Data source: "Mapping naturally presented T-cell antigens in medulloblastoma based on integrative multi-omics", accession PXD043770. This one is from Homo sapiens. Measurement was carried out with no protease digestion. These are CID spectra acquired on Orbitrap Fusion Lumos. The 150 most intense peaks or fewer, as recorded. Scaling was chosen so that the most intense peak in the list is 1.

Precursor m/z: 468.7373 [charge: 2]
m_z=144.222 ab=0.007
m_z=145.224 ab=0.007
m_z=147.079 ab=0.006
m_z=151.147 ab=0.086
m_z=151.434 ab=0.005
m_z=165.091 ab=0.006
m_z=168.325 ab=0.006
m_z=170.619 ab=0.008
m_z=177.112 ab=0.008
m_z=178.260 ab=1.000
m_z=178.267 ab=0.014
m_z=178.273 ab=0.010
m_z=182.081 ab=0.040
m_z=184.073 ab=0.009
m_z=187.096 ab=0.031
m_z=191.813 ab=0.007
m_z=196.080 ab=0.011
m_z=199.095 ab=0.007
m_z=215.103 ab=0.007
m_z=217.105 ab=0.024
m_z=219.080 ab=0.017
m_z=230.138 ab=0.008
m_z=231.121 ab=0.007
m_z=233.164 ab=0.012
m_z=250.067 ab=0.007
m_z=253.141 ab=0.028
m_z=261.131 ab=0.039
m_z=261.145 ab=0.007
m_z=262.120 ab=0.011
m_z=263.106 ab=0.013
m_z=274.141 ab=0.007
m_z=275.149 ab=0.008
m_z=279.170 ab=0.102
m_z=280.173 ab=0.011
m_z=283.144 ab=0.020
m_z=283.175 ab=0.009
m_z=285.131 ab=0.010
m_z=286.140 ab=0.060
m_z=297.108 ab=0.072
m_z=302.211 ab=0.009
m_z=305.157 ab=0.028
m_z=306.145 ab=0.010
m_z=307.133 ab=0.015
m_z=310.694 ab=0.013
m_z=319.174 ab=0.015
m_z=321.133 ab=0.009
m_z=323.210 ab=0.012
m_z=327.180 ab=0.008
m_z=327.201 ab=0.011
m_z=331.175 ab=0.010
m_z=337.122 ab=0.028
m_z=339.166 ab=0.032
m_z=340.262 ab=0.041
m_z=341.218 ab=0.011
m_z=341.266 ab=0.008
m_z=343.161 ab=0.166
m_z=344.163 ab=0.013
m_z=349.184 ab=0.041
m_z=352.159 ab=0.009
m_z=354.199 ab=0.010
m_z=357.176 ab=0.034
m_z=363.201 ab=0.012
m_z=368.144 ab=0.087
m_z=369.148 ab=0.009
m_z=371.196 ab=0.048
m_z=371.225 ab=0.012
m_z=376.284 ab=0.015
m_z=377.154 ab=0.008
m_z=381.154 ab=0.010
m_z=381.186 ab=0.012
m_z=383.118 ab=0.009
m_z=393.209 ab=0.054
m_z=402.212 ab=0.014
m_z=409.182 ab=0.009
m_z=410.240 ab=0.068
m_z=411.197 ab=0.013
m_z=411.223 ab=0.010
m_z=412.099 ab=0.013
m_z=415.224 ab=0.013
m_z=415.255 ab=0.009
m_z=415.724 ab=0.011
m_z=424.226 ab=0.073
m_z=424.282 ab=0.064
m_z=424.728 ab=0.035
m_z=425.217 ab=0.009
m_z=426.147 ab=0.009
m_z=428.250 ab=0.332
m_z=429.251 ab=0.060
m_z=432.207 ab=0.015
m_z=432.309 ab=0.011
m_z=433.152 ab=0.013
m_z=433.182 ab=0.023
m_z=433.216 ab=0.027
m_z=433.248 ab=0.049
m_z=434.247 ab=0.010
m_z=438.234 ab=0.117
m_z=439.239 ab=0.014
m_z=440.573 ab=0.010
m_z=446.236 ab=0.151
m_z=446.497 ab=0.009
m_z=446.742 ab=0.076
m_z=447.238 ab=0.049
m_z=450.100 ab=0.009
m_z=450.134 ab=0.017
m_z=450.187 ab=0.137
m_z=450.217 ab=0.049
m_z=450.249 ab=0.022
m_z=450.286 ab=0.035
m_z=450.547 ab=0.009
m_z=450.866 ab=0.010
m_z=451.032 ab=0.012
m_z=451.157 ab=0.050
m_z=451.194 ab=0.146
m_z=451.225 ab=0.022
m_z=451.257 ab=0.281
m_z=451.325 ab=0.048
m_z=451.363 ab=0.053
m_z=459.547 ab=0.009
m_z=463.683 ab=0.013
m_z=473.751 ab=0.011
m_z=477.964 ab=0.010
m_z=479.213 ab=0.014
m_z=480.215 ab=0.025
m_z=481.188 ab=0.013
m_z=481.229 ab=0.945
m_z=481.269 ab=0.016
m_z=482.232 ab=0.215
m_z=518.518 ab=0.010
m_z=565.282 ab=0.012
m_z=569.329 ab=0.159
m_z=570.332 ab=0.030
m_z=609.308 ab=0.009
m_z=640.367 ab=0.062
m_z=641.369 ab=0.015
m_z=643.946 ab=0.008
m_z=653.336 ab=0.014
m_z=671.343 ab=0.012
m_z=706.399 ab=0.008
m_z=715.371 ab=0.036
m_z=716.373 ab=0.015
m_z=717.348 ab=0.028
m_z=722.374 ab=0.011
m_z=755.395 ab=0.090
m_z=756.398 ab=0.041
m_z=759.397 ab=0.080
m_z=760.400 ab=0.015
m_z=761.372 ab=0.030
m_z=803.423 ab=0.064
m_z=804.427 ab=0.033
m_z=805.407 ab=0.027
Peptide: DVAGIIADY
Probability: 99%
Modified residues: none | Elemental formula: C42H65N9O15 | Monoisotopic mass: 935.4600 Da | Matched intensity: 33% | Bonds covered: 7 of 8 | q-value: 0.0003 | Species: Homo sapiens | Order not fixed by the main ion series: D1-V2
Matched peaks: 182.081: y(1) | 297.108: y(2) | 368.144: y(3) | 481.229: y(4) | 722.374: y(7) | 215.103: b(2) | 286.140: b(3) | 343.161: b(4) | 569.329: b(6) | 640.367: b(7) | 755.395: b(8) | 803.423: y(8)-H2O | 438.234: b(5)-H2O | 341.218: int VAGI | 344.163: b(4) isotope | 369.148: y(3) isotope | 439.239: b(5)-H2O isotope | 482.232: y(4) isotope | 570.332: b(6) isotope | 641.369: b(7) isotope | 756.398: b(8) isotope | 804.427: y(8)-H2O isotope